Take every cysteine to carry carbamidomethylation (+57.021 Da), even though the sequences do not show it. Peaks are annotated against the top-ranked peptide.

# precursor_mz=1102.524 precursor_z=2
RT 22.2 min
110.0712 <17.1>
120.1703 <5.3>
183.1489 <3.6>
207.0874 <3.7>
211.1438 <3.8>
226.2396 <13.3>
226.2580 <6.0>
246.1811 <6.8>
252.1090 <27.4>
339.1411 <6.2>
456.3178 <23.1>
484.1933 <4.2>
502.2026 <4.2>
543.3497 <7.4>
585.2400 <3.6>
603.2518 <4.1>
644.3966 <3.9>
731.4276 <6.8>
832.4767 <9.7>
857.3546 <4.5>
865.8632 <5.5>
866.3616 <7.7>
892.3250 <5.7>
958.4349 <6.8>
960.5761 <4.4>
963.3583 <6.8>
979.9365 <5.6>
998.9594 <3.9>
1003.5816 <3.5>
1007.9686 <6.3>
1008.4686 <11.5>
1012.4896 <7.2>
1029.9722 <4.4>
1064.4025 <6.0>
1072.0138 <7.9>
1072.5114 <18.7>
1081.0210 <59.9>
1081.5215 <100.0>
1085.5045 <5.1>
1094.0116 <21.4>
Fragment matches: y2 +VK 246.18 | y4 +PI 456.32 | y5 +S 543.35 | y6 +T 644.40 | y7 +S 731.43 | y8 +T 832.48 | y9 +K(+43.01) 1003.58 | b2 +HN 252.11 | b3 +S 339.14 | b4 +Y 502.20 | b5 +T 603.25 | b7 +CE 892.33 | b8 +A 963.36 | b9 +T 1064.40 | b17 2+ 979.94 | b4-H2O 484.19 | b5-H2O 585.24 | b15-H2O 2+ 865.86 | b15-NH3 2+ 866.36 | prec-NH3 2+ 1094.01 | internal PI-CO 183.15 | internal PI 211.14 | imm H 110.07
Best candidate: HNSYTCEATHK(+43.01)TSTSPIVK [highly likely]
PTMs: carbamylation on K11; Elemental formula: C92H146N28O33S; Monoisotopic mass: 2203.0328 Da; Share of listed intensity explained: 42%; Bonds covered: 14 of 18; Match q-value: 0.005; Neutral mass: 2203.033 Da

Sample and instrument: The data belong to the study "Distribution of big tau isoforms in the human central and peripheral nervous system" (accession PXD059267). organism=Homo sapiens. The digesting enzyme was trypsin. Mass spectrometer: Orbitrap Exploris 480. Fragmentation method: HCD.